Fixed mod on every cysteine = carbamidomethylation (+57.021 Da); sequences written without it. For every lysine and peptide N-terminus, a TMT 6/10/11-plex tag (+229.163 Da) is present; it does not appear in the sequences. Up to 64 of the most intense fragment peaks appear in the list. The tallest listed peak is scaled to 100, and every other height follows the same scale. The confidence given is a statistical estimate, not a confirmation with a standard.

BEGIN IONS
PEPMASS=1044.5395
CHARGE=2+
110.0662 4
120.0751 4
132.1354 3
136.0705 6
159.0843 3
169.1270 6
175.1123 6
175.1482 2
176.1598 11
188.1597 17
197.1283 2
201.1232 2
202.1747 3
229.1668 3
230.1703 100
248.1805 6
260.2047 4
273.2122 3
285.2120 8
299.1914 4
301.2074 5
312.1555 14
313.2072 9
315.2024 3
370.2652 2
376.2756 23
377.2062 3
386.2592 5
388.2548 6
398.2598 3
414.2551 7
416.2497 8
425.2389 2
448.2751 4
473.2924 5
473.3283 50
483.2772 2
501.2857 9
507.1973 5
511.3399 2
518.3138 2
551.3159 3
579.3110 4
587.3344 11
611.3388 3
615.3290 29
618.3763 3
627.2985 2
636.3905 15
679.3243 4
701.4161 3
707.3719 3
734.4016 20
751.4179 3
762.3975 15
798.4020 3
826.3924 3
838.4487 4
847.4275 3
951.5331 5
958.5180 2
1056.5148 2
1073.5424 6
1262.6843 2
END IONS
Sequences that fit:
1. M[Oxidation]TSNFPVDLSDYPK (confidence 99%)
PTMs: oxidation on M1; Theoretical neutral mass: 2087.0651 Da; Error: -0.3 ppm; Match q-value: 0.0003; Source protein: Apolipoprotein B-100 (APOB, P04114); Position in protein: 1189-1202; Residues the ladder does not order: T2-S3, P6-D8
Peak annotations:
376.2756: y1
473.3283: y2
636.3905: y3
751.4179: y4
838.4487: y5
951.5331: y6
1262.6843: y9
762.3975: y11(2+)
377.2062: b1
679.3243: b4
826.3924: b5
618.3763: y3-H2O
847.4275: y13-H2O(2+)
414.2551: b2-CH4SO
501.2857: b3-CH4SO
615.3290: b4-CH4SO
958.5180: b7-CH4SO
1073.5424: b8-CH4SO
798.4020: a5
312.1555: int. PVD
425.2389: int. PVDL
627.2985: int. PVDLSD
230.1703: tag ion

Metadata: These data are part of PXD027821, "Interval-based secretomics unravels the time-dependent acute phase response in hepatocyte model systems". Sampled organism(s): Homo sapiens. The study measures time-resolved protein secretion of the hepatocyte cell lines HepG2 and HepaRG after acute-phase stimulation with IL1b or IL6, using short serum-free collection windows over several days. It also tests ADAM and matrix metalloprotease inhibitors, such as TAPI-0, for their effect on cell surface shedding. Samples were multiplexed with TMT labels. Recorded for this sample: material: secretome (cell culture supernatant). The protein sample was treated with trypsin for digestion. Source instrument: Q Exactive.